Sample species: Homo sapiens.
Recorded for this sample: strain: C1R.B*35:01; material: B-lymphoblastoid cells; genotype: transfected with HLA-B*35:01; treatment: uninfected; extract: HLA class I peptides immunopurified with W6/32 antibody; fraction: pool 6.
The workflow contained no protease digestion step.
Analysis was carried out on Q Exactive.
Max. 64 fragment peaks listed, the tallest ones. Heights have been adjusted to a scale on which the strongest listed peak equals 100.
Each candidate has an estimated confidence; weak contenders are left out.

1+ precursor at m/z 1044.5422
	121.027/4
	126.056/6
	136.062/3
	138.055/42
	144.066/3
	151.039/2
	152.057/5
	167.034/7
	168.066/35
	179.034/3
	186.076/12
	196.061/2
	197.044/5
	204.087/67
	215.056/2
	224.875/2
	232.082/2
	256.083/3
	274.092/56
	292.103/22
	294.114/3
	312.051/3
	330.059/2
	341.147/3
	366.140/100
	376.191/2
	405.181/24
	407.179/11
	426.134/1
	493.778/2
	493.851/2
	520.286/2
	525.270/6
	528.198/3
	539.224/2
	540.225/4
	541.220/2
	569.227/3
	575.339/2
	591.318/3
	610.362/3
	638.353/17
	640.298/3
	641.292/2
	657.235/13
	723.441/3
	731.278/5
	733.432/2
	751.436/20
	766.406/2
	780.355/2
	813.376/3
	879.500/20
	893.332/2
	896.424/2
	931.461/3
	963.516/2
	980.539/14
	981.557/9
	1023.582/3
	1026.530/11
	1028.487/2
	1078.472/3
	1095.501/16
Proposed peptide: LPAGDALLQM[+15.9949]
Est. probability: 0.90
Molecular formula: C45H77N11O15S; Error: +2.7 ppm; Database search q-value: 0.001; From protein: Elongation factor 2 (EEF2, P13639); Organism: Homo sapiens; Precursor neutral mass: 1043.535 Da
Fragment annotation: y2 (294.114); y4 (520.286); b6 (525.270); y5 (591.318); a7 (610.362); b7 (638.353); a8 (723.441); b8-H2O (733.432); b8 (751.436); b9 (879.500); y9 (931.461); parent-H2O (1026.530)